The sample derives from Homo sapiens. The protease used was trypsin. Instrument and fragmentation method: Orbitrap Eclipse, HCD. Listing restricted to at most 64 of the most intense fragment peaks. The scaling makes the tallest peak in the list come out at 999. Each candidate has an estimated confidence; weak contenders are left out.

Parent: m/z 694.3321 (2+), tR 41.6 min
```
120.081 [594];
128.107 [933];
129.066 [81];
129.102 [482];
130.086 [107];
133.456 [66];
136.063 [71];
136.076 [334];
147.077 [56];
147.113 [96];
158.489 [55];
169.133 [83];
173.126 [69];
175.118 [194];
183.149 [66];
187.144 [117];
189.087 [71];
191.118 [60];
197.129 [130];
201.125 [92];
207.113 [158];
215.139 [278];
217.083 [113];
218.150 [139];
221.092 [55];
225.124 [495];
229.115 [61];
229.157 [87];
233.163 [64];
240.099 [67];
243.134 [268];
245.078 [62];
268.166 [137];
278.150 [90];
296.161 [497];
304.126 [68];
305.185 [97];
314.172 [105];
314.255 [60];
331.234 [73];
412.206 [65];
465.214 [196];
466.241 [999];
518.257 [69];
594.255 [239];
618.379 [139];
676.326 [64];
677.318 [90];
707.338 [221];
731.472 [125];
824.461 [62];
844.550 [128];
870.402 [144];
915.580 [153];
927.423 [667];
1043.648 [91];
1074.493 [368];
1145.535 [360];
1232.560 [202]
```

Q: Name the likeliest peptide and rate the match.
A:
1. (+42.01)-ISAFGYLEC(+57.02)SAK (85%)

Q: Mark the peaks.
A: y1 +K = 147.113, y2 +A = 218.150, y3 +S = 305.185, y4 +C(+57.02) = 465.214, y5 +E = 594.255, y6 +L = 707.338, y7 +Y = 870.402, y8 +G = 927.423, y9 +F = 1074.493, y10 +A = 1145.535, y11 +S = 1232.560, b2 +(+42.01)-IS = 243.134, b3 +A = 314.172, b5 +FG = 518.257, y1-H2O = 129.102, y1-NH3 = 130.086, y2-NH3 = 201.125, b2-H2O = 225.124, b3-H2O = 296.161, a1 = 128.107, a2 = 215.139, GY internal = 221.092, immonium F = 120.081, immonium Y = 136.076

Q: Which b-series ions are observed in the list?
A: b2, b3 and b5.